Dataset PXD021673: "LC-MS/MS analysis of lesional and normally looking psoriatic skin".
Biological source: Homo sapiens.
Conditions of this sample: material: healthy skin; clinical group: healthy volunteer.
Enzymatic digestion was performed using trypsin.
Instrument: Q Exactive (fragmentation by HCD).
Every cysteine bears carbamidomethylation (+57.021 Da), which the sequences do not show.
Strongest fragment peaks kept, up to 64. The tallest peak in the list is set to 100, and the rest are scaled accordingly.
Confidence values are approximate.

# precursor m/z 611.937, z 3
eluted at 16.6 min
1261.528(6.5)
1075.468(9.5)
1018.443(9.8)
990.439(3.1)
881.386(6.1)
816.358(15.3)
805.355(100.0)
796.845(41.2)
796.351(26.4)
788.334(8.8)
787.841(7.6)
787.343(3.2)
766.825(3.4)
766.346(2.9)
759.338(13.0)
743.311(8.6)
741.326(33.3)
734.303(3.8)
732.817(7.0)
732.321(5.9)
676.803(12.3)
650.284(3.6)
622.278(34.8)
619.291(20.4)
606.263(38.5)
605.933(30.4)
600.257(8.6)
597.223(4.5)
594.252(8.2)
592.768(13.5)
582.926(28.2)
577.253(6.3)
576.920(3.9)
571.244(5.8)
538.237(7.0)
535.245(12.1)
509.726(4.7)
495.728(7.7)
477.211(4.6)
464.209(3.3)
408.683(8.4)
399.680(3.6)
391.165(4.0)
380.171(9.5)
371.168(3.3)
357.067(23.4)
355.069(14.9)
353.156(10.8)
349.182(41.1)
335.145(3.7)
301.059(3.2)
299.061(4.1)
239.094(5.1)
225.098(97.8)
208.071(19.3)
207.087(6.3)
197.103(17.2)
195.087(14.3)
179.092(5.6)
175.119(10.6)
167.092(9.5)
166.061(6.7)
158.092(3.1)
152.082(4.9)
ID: SHQEDRAGHGHSADSSR [99%]
Calculated monoisotopic mass: 1832.7898 Da
Bond coverage: 13 of 16
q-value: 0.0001
Organism: Homo sapiens
Measured neutral mass: 1832.789 Da
What each peak is:
175.119 → y1 +R
349.182 → y3 +SS
464.209 → y4 +D
535.245 → y5 +A
622.278 → y6 +S
759.338 → y7 +H
380.171 → y7^2+
816.358 → y8 +G
408.683 → y8^2+
477.211 → y9^2+ +H
619.291 → y12^2+ +RAG
676.803 → y13^2+ +D
741.326 → y14^2+ +E
805.355 → y15^2+ +Q
582.926 → y16^3+ +H
225.098 → b2 +SH
353.156 → b3 +Q
597.223 → b5 +ED
881.386 → b8 +RAG
1018.443 → b9 +H
509.726 → b9^2+
1075.468 → b10 +G
538.237 → b10^2+
650.284 → b12^2+ +HS
743.311 → b14^2+ +AD
158.092 → y1-NH3
371.168 → y7-H2O^2+
399.680 → y8-H2O^2+
732.321 → y14-H2O^2+
732.817 → y14-NH3^2+
796.351 → y15-H2O^2+
796.845 → y15-NH3^2+
207.087 → b2-H2O
335.145 → b3-H2O
734.303 → b14-H2O^2+
197.103 → a2
605.933 → parent-H2O^3+
606.263 → parent-NH3^3+
167.092 → GH-CO internal
195.087 → GH internal